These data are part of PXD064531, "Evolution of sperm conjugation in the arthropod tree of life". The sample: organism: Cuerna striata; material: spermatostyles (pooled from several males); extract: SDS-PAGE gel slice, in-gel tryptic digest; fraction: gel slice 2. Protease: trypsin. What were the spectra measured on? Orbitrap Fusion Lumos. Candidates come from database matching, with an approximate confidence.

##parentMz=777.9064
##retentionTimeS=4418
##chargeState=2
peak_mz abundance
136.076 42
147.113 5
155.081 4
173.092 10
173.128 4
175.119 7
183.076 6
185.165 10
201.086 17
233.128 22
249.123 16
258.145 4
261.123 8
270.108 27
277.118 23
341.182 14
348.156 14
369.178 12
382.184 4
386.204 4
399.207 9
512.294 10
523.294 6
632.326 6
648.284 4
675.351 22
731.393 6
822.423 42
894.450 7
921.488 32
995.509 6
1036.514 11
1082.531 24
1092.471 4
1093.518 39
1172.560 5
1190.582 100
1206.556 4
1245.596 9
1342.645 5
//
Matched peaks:
136.076  immonium Y
1082.531  y9
185.165  a2
1245.596  y10
894.450  y7
632.326  y5
731.393  y6
995.509  y8
1342.645  y11
147.113  y1
Shortlist:
- LVPYSTYVQEEVK: 99%
Mods: none; Formula: C72H111N15O23; Calculated monoisotopic mass: 1553.7977 Da; Explained intensity: 20%; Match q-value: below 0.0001; Protein match: Calponin-homology (CH) domain-containing protein (g.31663, A0A1B6FQG1); Location: 982-994; Observed mass: 1553.798 Da; Residues whose order the peaks leave open: L1-V2, Q9-V12